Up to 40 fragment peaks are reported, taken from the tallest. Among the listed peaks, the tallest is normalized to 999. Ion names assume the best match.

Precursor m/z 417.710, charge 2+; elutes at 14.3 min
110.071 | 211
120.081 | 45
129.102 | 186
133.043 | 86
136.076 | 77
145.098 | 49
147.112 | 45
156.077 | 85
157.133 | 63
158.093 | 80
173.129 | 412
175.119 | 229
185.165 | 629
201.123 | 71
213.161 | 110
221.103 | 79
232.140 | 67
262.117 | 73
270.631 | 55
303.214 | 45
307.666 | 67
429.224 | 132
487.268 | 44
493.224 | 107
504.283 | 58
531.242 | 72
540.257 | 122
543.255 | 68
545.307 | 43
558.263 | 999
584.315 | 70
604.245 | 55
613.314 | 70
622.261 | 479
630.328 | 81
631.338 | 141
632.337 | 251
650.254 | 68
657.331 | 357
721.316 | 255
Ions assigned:
y1 +R: 175.119
y2 +G: 232.140
y4 +NM[Oxidation]: 493.224
y5 +E: 622.261
y6 +V: 721.316
b2 +LV: 213.161
y1-NH3: 158.093
y4-CH4SO: 429.224
y5-CH4SO: 558.263
y5-H2O: 604.245
y6-CH4SO: 657.331
a2: 185.165
ID: LVENM[Oxidation]GR
Estimated confidence: 99%
Chemical formula: C33H59N11O12S
Calculated mass: 833.4065 Da
Measured neutral mass: 833.405 Da
Termini: one end was not made by the enzyme

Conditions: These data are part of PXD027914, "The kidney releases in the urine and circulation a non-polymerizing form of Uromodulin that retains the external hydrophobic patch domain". Organism of origin: Homo sapiens. Experimental condition: material: urine; method: Orbitrap Exploris 480, FAIMS 3 compensation voltages, 180 min gradient. The protease here was trypsin. Which fragmentation method? HCD.